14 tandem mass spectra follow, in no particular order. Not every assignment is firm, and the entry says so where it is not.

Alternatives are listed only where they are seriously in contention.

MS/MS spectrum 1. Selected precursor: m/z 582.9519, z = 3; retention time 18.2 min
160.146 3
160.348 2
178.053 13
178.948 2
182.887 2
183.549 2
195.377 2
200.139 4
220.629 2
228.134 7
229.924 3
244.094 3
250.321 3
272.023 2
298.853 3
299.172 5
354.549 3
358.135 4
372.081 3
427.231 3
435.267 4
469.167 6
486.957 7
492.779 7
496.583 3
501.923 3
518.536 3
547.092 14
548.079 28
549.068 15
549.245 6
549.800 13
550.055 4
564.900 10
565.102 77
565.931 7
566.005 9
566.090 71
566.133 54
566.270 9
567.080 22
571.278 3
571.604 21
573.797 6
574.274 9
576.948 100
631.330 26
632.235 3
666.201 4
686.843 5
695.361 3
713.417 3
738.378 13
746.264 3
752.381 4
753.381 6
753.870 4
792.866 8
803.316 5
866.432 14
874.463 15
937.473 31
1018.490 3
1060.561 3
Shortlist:
- QDNQYNDRPLNIEK, probability 0.99
Chemical formula: C73H115N23O27
Ions assigned: parent-H2O+++ (576.948), y10++ (631.330), y9++ (549.800), y8++ (492.779), YNDR internal (549.245), b4-NH3 (469.167), y11-NH3++ (686.843), y12++ (752.381), y7++ (435.267), b3 (358.135), y11++ (695.361), b6-NH3 (746.264), y12+++ (501.923), y6 (713.417), b5-NH3 (632.235), b2 (244.094)

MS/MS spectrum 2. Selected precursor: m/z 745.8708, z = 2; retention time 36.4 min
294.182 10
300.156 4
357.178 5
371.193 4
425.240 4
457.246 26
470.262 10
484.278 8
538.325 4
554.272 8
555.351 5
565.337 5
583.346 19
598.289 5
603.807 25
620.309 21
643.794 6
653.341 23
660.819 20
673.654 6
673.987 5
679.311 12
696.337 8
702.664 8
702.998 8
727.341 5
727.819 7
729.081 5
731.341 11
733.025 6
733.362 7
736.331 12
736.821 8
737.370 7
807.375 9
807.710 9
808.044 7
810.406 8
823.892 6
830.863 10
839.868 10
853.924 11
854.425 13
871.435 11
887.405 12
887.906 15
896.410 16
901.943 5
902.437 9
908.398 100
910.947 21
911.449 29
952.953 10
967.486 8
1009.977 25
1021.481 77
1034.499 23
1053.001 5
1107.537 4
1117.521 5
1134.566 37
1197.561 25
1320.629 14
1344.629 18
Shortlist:
- VAGELLC[+57.0215]QYYFK, probability 0.99
Chemical formula: C70H103N15O19S; Protein match: Uncharacterized epimerase/dehydratase SAV0553 (SAV0553, Q99W56)
Ions assigned: y6 (908.398), y7 (1021.481), y8 (1134.566), y3 (457.246), b10 (1197.561), b9 (1034.499), y4 (620.309), y10++ (660.819), b6 (583.346), b11 (1344.629), y10 (1320.629), y5-NH3 (731.341), b8 (871.435), b5 (470.262), y2 (294.182), y11++ (696.337), b4 (357.178), b6-H2O (565.337), a6 (555.351), AGEL internal (371.193), GEL internal (300.156)

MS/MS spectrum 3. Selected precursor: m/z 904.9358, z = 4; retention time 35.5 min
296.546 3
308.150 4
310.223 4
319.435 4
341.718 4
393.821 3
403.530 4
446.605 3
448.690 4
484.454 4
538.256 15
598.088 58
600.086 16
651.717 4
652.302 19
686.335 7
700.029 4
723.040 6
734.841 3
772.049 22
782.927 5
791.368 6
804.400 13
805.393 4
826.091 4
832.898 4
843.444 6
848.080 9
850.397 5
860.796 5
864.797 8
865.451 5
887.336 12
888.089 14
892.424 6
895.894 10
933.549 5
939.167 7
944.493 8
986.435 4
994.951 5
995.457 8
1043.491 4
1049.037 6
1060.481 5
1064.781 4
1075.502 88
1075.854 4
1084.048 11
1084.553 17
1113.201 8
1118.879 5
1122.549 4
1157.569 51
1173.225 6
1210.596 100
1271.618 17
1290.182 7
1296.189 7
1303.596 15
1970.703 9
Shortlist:
- EKETEIITPQISQMPVEAAAM[+15.9949]PMPQAQSTDSNK, probability 0.85
Chemical formula: C151H250N40O56S3; Protein match: Biotin carboxyl carrier protein of acetyl-CoA carboxylase (accB, A0A0H3JRK8)
Ions assigned: y10 (1075.502), b21++ (1157.569), y12++ (652.302), b23++ (1271.618), b20++ isotope (1084.553), y12 (1303.596), y10++ (538.256), b20++ (1084.048), y19++ isotope (995.457), b8 (944.493), b7 (843.444), y19++ (994.951), y20++ (1060.481), y8 (850.397), y19-NH3++ (986.435)

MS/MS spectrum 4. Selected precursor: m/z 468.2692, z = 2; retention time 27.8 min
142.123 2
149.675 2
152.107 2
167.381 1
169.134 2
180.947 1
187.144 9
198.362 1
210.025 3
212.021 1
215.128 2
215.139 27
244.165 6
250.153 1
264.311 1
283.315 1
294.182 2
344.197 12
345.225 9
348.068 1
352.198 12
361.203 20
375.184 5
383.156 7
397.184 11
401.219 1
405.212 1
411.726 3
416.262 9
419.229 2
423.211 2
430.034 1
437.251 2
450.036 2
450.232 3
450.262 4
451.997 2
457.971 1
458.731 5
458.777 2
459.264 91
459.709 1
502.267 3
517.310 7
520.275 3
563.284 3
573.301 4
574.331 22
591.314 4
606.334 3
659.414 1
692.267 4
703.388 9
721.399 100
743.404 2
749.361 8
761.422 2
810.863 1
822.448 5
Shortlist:
- LTFGTAGIR, probability 0.99
Chemical formula: C42H70N12O12; Protein match: Phosphoglucomutase (pgcA, Q99RE2)
Ions assigned: y7 (721.399), parent-H2O++ (459.264), b2 (215.139), y6 (574.331), y7++ (361.203), y7-H2O++ (352.198), b3-H2O (344.197), a2 (187.144), y3 (345.225), y7-H2O (703.388), y4 (416.262), y5 (517.310), y8 (822.448), b6 (591.314), b6-H2O (573.301), y8++ (411.726), b5-H2O (502.267), b5 (520.275), b4 (419.229), b8-H2O (743.404), b8 (761.422), b4-H2O (401.219), y5-H2O++ (250.153)

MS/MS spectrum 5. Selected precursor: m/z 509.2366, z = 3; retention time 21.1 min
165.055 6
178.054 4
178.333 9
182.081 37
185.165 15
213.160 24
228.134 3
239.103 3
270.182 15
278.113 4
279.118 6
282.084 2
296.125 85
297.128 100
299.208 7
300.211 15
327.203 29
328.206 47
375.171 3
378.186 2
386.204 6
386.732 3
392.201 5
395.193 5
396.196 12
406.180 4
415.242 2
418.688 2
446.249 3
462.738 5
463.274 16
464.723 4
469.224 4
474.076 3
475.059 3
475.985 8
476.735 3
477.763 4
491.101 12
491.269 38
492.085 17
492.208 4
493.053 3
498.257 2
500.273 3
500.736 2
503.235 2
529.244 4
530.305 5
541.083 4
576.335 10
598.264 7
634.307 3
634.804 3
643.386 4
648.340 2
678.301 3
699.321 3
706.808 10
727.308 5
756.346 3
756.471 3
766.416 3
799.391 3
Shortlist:
- IGDREEVEEMYR, probability 0.90
Chemical formula: C63H100N18O24S
Ions assigned: y11++ (706.808), y4 (598.264), y5 (727.308), b9++ (529.244), y3 (469.224), b8++ (464.723), b7 (799.391), y10++ (678.301), parent-H2O+++ (503.235)

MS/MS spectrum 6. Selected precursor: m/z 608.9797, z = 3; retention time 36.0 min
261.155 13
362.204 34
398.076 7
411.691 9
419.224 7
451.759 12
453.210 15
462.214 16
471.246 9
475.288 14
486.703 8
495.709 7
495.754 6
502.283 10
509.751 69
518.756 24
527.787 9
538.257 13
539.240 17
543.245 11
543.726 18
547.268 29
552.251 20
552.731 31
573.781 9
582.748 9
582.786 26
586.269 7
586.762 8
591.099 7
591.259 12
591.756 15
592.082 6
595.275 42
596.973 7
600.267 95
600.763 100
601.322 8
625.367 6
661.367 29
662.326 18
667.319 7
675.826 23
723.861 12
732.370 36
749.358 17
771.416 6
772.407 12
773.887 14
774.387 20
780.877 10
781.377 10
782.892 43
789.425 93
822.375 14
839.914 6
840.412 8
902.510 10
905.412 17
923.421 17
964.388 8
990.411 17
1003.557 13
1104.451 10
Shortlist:
- DHLNQDVTIGAWLTNK, probability 0.99
Chemical formula: C80H125N23O26; Protein match: Asparagine--tRNA ligase (asnS, P67571)
Ions assigned: y7 (789.425), b9-H2O++ (509.751), b14++ (782.892), b13++ (732.370), y3 (362.204), b10++ (547.268), y5 (661.367), b11++ (582.786), b9++ (518.756), b12++ (675.826), b14-H2O++ isotope (774.387), b8 (923.421), b8-H2O (905.412), b8++ (462.214), b8-H2O++ (453.210), b7 (822.375), b14-H2O++ (773.887), y4 (475.288), y9 (1003.557), y2 (261.155), b10-H2O++ (538.257), y8++ (451.759), b13-NH3++ (723.861), y8 (902.510), y9++ (502.283), b7++ (411.691), b11-H2O++ (573.781), b15++ isotope (840.412), b12-NH3++ (667.319), y7-H2O (771.416), b15++ (839.914)

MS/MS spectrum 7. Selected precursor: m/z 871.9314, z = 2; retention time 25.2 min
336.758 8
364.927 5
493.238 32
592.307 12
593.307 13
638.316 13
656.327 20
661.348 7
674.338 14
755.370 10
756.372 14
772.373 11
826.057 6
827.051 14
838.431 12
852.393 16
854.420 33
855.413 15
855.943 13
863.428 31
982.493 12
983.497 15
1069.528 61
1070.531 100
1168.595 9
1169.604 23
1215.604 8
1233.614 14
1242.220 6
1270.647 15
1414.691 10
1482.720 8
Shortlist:
- VTEGSTVSINYVSGSSR, probability 0.90
Chemical formula: C72H119N21O29
Ions assigned: y10 (1069.528), y5 (493.238), parent-NH3++ (863.428), b7-H2O (656.327), y8-NH3 (852.393), y9 isotope (983.497), b7 (674.338), b12-NH3 (1233.614), y6 (592.307), y9 (982.493), y7 (755.370), y11 (1168.595)

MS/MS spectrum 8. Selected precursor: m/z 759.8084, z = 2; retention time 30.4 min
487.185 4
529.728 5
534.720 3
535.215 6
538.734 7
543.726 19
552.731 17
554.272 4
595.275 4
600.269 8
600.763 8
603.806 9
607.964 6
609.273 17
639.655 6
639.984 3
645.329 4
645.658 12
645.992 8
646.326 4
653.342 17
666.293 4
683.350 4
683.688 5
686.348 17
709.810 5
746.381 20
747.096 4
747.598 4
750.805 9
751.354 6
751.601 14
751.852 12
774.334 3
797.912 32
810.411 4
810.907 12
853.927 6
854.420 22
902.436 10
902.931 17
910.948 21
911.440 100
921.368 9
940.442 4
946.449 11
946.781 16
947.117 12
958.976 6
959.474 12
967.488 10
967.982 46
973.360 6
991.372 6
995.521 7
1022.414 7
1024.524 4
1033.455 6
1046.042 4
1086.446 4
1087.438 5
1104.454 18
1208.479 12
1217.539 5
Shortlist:
- FYDATYYDMSDK, probability 0.90
Chemical formula: C69H91N13O24S; Protein match: Lipoteichoic acid synthase (ltaS, Q99VQ4)
Ions assigned: y10 (1208.479), parent-H2O++ (750.805), y7 (921.368), y8 (1022.414)

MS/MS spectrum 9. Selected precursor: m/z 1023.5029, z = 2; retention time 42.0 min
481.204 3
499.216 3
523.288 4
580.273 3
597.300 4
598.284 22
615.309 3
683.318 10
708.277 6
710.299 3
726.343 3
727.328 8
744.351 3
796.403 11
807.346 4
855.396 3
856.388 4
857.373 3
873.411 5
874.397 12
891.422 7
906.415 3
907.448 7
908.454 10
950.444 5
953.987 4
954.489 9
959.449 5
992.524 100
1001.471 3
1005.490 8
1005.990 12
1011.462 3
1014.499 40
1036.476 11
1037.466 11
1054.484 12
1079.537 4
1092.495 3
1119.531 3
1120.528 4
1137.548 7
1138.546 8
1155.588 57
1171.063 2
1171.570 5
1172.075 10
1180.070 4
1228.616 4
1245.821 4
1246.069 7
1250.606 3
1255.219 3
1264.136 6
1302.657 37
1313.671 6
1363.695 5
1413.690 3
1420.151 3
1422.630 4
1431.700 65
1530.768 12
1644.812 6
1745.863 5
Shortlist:
- QATTNVEFYPVLC[+57.0215]GTAFK, probability 0.99
Chemical formula: C93H140N22O28S; Protein match: Elongation factor G (fusA, P68790)
Ions assigned: y9 (992.524), y12 (1431.700), y10 (1155.588), parent-H2O++ (1014.499), y11 (1302.657), b6-NH3 (598.284), y13 (1530.768), b9 (1054.484), b8-NH3 (874.397), b9-H2O (1036.476), b9-NH3 (1037.466), y7 (796.403), y6 (683.318), b7-NH3 (727.328), b8 (891.422), y14 (1644.812), b8-H2O (873.411), y15 (1745.863), b12 (1363.695), y5 (523.288), b6-H2O (597.300), b7-H2O (726.343), b7 (744.351), b11 (1250.606), y12-H2O (1413.690), b6 (615.309), b5-NH3 (499.216)

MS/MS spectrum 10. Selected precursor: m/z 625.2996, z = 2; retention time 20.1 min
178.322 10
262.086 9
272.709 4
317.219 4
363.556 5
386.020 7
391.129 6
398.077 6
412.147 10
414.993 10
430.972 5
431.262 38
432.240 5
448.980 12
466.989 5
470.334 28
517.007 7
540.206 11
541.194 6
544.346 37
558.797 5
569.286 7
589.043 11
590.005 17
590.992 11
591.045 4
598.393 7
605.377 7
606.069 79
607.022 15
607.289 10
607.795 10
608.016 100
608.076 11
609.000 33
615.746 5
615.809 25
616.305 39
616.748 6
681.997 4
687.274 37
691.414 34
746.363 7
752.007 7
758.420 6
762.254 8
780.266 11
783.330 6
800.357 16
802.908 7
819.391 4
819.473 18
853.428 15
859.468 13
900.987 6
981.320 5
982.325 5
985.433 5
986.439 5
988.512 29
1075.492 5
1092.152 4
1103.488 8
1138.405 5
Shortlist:
- TC[+57.0215]ETC[+57.0215]GAPLIK, probability 0.99
Chemical formula: C51H88N14O18S2
Ions assigned: y9 (988.512), y4 (470.334), y8 (859.468), b7 (780.266), b2 (262.086), b10 (1103.488), b7-H2O (762.254), y6 (598.393), b3 (391.129), y7 (758.420), a10 (1075.492)

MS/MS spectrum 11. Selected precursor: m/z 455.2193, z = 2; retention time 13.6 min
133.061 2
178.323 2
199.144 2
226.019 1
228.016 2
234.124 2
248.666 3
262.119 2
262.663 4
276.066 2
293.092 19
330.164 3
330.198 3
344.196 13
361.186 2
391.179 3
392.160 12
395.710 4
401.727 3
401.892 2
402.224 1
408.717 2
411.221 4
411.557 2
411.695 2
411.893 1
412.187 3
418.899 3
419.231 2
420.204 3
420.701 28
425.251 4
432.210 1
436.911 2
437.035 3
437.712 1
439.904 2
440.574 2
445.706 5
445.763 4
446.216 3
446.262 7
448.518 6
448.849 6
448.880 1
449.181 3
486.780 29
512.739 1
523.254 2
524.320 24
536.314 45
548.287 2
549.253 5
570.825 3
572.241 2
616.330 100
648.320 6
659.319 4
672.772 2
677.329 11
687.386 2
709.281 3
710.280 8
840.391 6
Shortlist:
- NFVASEDK, probability 0.85
Chemical formula: C39H60N10O15
Ions assigned: y6 (648.320), y5 (549.253), parent-H2O++ (446.216), y3 (391.179), b3 (361.186), b2 (262.119), a2 (234.124)

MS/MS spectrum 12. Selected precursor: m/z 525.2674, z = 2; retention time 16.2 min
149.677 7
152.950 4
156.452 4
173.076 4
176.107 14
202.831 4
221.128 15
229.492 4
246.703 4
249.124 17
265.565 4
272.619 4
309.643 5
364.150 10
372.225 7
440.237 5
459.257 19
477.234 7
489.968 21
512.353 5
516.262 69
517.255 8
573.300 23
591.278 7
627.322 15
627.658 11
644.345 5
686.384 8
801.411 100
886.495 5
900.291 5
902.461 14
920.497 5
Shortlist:
- FTDLNSPQK, probability 0.99
Chemical formula: C46H72N12O16; Protein match: Small ribosomal subunit protein uS12 (rpsL, P0A0G7)
Ions assigned: y7 (801.411), parent-H2O++ (516.262), y5 (573.300), y4 (459.257), b2 (249.124), a2 (221.128), y8 (902.461), b3 (364.150), y6 (686.384), b4 (477.234), b5 (591.278), y3 (372.225)

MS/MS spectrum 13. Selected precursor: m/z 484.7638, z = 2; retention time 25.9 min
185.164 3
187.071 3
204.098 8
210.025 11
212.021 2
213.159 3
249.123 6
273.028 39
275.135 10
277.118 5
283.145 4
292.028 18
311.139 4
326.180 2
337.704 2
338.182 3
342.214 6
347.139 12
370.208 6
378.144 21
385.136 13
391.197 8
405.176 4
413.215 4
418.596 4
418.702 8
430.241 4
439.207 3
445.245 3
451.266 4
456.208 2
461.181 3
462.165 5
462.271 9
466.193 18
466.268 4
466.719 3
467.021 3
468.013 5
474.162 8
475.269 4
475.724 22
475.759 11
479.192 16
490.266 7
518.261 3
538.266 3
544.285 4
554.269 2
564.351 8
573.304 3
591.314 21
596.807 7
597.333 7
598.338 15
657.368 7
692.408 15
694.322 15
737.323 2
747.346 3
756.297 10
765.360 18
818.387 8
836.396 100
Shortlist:
- FEQIIYR, probability 0.90
Chemical formula: C46H69N11O12; Protein match: 3'-5' exonuclease DinG (dinG, Q99U34)
Ions assigned: y5 (692.408), parent-H2O++ (475.759), y4 (564.351), a4 (490.266), a2 (249.123), b2 (277.118), y3 (451.266), b3 (405.176), b4 (518.261), y2 (338.182)

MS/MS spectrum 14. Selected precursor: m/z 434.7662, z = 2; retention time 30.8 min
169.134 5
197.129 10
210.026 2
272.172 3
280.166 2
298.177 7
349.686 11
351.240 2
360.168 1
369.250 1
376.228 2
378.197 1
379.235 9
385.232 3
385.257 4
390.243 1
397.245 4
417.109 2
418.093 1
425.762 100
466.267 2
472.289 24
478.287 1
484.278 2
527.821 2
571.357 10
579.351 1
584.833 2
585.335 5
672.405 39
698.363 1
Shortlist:
- KLEHITK, probability 0.40
Ions assigned: parent-H2O++ (425.762)

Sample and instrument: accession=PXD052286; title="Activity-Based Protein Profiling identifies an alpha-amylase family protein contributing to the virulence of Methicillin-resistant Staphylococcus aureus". The sample derives from Staphylococcus aureus. For digestion, trypsin was used. Run on LTQ Orbitrap, fragmented with CID.